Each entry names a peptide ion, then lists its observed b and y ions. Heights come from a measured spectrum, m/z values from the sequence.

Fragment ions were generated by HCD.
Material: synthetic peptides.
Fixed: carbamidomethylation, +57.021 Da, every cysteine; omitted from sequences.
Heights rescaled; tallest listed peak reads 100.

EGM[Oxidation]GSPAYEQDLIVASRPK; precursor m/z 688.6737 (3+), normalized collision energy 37
147.113 , 2 [y1]
187.071 , 5 [b2]
244.166 , 10 [y2]
279.672 , 1 [y5++]
329.206 , 2 [y6++]
334.107 , 4 [b3]
385.748 , 1 [y7++]
400.267 , 5 [y3]
442.290 , 1 [y8++]
478.160 , 2 [b5]
487.299 , 23 [y4]
558.336 , 65 [y5]
563.833 , 2 [y10++]
628.354 , 1 [y11++]
646.250 , 5 [b7]
657.404 , 100 [y6]
709.886 , 4 [y12++]
745.404 , 2 [y13++]
770.488 , 50 [y7]
793.930 , 21 [y14++]
809.313 , 3 [b8]
837.446 , 1 [y15++]
865.957 , 1 [y16++]
883.572 , 23 [y8]
938.356 , 1 [b9]
998.599 , 27 [y9]
1126.658 , 18 [y10]
1181.442 , 1 [b11]
1255.700 , 14 [y11]
1418.764 , 10 [y12]
1489.801 , 4 [y13]

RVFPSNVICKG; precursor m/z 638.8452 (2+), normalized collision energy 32
204.134 , 39 [y2]
256.177 , 2 [b2]
351.190 , 2 [b6++]
364.165 , 55 [y3]
400.724 , 10 [b7++]
403.245 , 17 [b3]
457.266 , 3 [b8++]
477.249 , 9 [y4]
576.317 , 2 [y5]
587.330 , 3 [b5]
701.373 , 74 [b6]
800.441 , 97 [b7]
874.445 , 5 [y8]
913.525 , 100 [b8]
1073.556 , 42 [b9]

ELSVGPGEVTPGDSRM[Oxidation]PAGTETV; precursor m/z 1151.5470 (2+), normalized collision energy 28
118.086 , 2 [y1]
219.134 , 8 [y2]
243.134 , 13 [b2]
330.166 , 24 [b3]
348.177 , 1 [y3]
429.234 , 3 [b4]
486.256 , 7 [b5]
506.246 , 4 [y5]
577.283 , 2 [y6]
640.330 , 7 [b7]
667.306 , 5 [y13++]
674.336 , 23 [y7]
717.830 , 3 [y14++]
741.365 , 4 [b15++]
769.373 , 10 [b8]
821.371 , 3 [y8]
868.441 , 9 [b9]
908.923 , 24 [y18++]
937.433 , 22 [y19++]
969.489 , 10 [b10]
977.472 , 4 [y9]
977.962 , 2 [b20++]
986.968 , 3 [y20++]
1030.484 , 3 [y21++]
1064.504 , 32 [y10]
1093.008 , 2 [b22++]
1179.531 , 3 [y11]
1236.552 , 5 [y12]
1238.590 , 1 [b13]
1333.605 , 100 [y13]
1434.653 , 40 [y14]
1481.723 , 2 [b15]
1533.721 , 16 [y15]
1628.758 , 3 [b16]
1662.764 , 2 [y16]
1816.838 , 7 [y18]
1873.860 , 8 [y19]

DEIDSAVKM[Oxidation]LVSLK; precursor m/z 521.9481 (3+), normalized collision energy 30
147.113 , 10 [y1]
245.077 , 52 [b2]
260.197 , 4 [y2]
347.229 , 12 [y3]
353.712 , 1 [y6++]
358.161 , 3 [b3]
417.760 , 7 [y7++]
446.297 , 5 [y4]
467.294 , 5 [y8++]
502.812 , 8 [y9++]
546.328 , 33 [y10++]
559.381 , 5 [y5]
603.842 , 72 [y11++]
660.384 , 100 [y12++]
706.417 , 7 [y6]
724.905 , 3 [y13++]
834.512 , 11 [y7]
933.580 , 4 [y8]
1004.617 , 1 [y9]
1091.649 , 2 [y10]
1206.676 , 1 [y11]

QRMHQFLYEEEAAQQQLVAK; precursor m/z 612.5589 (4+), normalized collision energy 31
147.113 , 43 [y1]
218.150 , 29 [y2]
317.218 , 10 [y3]
341.166 , 6 [b5++]
414.700 , 21 [b6++]
430.302 , 10 [y4]
471.242 , 40 [b7++]
552.774 , 37 [b8++]
553.266 , 29 [b4]
558.361 , 26 [y5]
617.295 , 46 [b9++]
673.311 , 10 [b16+++]
681.325 , 9 [b5]
681.817 , 75 [b10++]
686.420 , 47 [y6]
746.338 , 100 [b11++]
781.856 , 42 [b12++]
814.478 , 37 [y7]
817.375 , 22 [b13++]
885.515 , 20 [y8]
941.477 , 25 [b7]
1104.541 , 8 [b8]

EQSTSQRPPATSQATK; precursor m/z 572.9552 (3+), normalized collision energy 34
147.113 , 18 [y1]
248.160 , 23 [y2]
258.108 , 14 [b2]
319.198 , 12 [y3]
345.140 , 1 [b3]
402.217 , 3 [y8++]
447.256 , 3 [y4]
450.743 , 8 [y9++]
528.793 , 21 [y10++]
534.288 , 7 [y5]
592.823 , 33 [y11++]
635.336 , 12 [y6]
636.339 , 99 [y12++]
686.863 , 41 [y13++]
706.373 , 7 [y7]
730.379 , 100 [y14++]
794.408 , 2 [y15++]
803.426 , 14 [y8]
900.479 , 24 [y9]
1056.580 , 1 [y10]

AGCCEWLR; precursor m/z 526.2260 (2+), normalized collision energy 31
129.066 , 11 [b2]
175.119 , 33 [y1]
288.203 , 22 [y2]
289.096 , 19 [b3]
382.181 , 6 [y5++]
449.127 , 1 [b4]
462.197 , 40 [y6++]
474.282 , 37 [y3]
490.707 , 5 [y7++]
578.170 , 1 [b5]
603.325 , 44 [y4]
763.356 , 100 [y5]
877.333 , 1 [b7]
923.386 , 20 [y6]
980.408 , 15 [y7]

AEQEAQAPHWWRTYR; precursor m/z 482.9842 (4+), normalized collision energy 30
175.119 , 8 [y1]
201.087 , 24 [b2]
329.146 , 12 [b3]
338.182 , 1 [y2]
368.854 , 4 [y7+++]
391.209 , 6 [y5++]
401.205 , 11 [y8+++]
424.884 , 8 [y9+++]
439.230 , 1 [y3]
484.248 , 12 [y6++]
491.250 , 10 [y11+++]
552.778 , 11 [y7++]
601.304 , 100 [y8++]
636.823 , 56 [y9++]
700.852 , 21 [y10++]
736.371 , 33 [y11++]
800.892 , 9 [y12++]

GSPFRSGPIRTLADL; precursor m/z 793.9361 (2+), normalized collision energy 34
132.102 , 4 [y1]
145.061 , 3 [b2]
242.114 , 2 [b3]
247.129 , 5 [y2]
318.166 , 2 [y3]
389.182 , 1 [b4]
528.291 , 10 [b10++]
545.283 , 7 [b5]
578.815 , 4 [b11++]
599.849 , 2 [y11++]
632.315 , 3 [b6]
635.357 , 3 [b12++]
670.875 , 11 [b13++]
688.399 , 2 [y6]
689.337 , 2 [b7]
721.909 , 6 [y13++]
728.389 , 100 [b14++]
786.389 , 1 [b8]
898.536 , 4 [y8]
899.473 , 5 [b9]
955.557 , 9 [y9]
1042.589 , 15 [y10]

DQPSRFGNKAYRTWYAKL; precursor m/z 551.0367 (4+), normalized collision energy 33
132.102 , 78 [y1]
244.093 , 67 [b2]
260.197 , 39 [y2]
331.234 , 7 [y3]
341.146 , 1 [b3]
391.213 , 1 [y9+++]
391.216 , 1 [y6++]
494.297 , 4 [y4]
507.923 , 7 [b13+++]
539.956 , 2 [y13+++]
586.317 , 9 [y9++]
621.000 , 5 [y15+++]
650.364 , 2 [y10++]
653.351 , 100 [y16+++]
710.858 , 2 [b12++]
761.381 , 22 [b13++]
935.953 , 1 [b15++]
971.471 , 3 [b16++]
1100.589 , 1 [y8]

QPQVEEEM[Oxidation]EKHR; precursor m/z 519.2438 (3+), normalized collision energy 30
175.119 , 21 [y1]
220.640 , 3 [y3++]
226.119 , 3 [b2]
285.161 , 1 [y4++]
312.178 , 25 [y2]
358.679 , 9 [y5++]
423.200 , 17 [y6++]
440.273 , 11 [y3]
487.722 , 33 [y7++]
552.243 , 100 [y8++]
569.315 , 9 [y4]
601.777 , 58 [y9++]
665.806 , 25 [y10++]
714.333 , 3 [y11++]
716.351 , 4 [y5]
845.393 , 4 [y6]
974.436 , 4 [y7]
1103.479 , 4 [y8]

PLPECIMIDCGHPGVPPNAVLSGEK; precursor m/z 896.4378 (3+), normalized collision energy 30
147.113 , 12 [y1]
211.144 , 23 [b2]
276.155 , 6 [y2]
333.177 , 4 [y3]
420.209 , 13 [y4]
506.277 , 28 [y10++]
533.293 , 12 [y5]
809.904 , 17 [y16++]
867.417 , 13 [y17++]
923.959 , 14 [y18++]
989.480 , 36 [y19++]
1011.547 , 100 [y10]
1046.022 , 15 [y20++]
1126.037 , 30 [y21++]
1190.558 , 6 [y22++]
1239.085 , 47 [y23++]
1264.690 , 54 [y13]

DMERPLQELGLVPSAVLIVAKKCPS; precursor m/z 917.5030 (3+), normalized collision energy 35
106.050 , 3 [y1]
203.103 , 68 [y2]
247.075 , 4 [b2]
363.133 , 30 [y3]
376.117 , 2 [b3]
395.218 , 7 [y7++]
435.711 , 6 [b7++]
451.760 , 8 [y8++]
491.228 , 22 [y4]
500.232 , 35 [b8++]
508.302 , 15 [y9++]
532.218 , 14 [b4]
556.774 , 16 [b9++]
557.836 , 6 [y10++]
585.285 , 100 [b10++]
593.355 , 5 [y11++]
619.323 , 32 [y5]
636.871 , 5 [y12++]
641.827 , 48 [b11++]
685.397 , 85 [y13++]
690.360 , 40 [y6]
691.361 , 39 [b12++]
734.931 , 9 [y14++]
742.355 , 7 [b6]
789.429 , 40 [y7]
818.922 , 6 [b15++]
868.456 , 8 [b16++]
870.414 , 10 [b7]
902.513 , 34 [y8]
924.998 , 3 [b17++]
999.456 , 20 [b8]
1015.597 , 22 [y9]
1112.541 , 7 [b9]
1114.665 , 5 [y10]
1169.562 , 57 [b10]
1185.702 , 3 [y11]
1194.688 , 2 [b22++]
1272.734 , 4 [y12]
1274.703 , 3 [b23++]
1282.646 , 42 [b11]
1369.787 , 25 [y13]
1381.714 , 44 [b12]

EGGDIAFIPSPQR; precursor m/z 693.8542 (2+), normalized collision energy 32
175.119 , 3 [y1]
187.071 , 1 [b2]
244.093 , 1 [b3]
303.178 , 1 [y2]
349.203 , 1 [y6++]
359.120 , 16 [b4]
400.230 , 6 [y3]
472.204 , 5 [b5]
487.262 , 4 [y4]
543.241 , 5 [b6]
584.315 , 100 [y5]
629.333 , 1 [y12++]
690.309 , 7 [b7]
697.399 , 27 [y6]
803.393 , 1 [b8]
844.468 , 37 [y7]
915.505 , 40 [y8]
1028.589 , 5 [y9]
1143.616 , 1 [y10]
1200.637 , 1 [y11]
1257.659 , 1 [y12]